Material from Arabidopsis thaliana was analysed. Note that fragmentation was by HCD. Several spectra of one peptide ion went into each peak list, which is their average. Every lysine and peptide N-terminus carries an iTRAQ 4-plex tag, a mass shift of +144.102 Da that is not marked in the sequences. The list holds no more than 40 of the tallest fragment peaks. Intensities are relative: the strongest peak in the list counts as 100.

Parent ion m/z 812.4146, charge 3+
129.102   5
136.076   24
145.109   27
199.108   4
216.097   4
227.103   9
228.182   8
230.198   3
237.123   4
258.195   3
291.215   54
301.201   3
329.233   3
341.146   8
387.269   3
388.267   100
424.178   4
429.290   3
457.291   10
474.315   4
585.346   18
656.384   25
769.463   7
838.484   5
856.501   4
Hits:
* IAQQALSPENTYGVDSGGDPK, probability 90%
Mods: only the fixed ones
Theoretical neutral mass: 2434.2220 Da
Explained intensity: 91%
Bond coverage: 9 of 20
Stretches of unproven order: P8-D19
Peak identities:
129.102   5 [?]
136.076   24 [imm. Y]
145.109   27 [cleaved tag]
199.108   4 [int. PE-CO]
216.097   4 [int. NT]
227.103   9 [int. PE]
228.182   8 [?]
230.198   3 [a1]
237.123   4 [?]
258.195   3 [b1]
291.215   54 [y1]
301.201   3 [?]
329.233   3 [b2]
341.146   8 [int. PEN]
387.269   3 [?]
388.267   100 [y2]
424.178   4 [?]
429.290   3 [a3]
457.291   10 [b3]
474.315   4 [?]
585.346   18 [b4]
656.384   25 [b5]
769.463   7 [b6]
838.484   5 [b7-H2O]
856.501   4 [b7]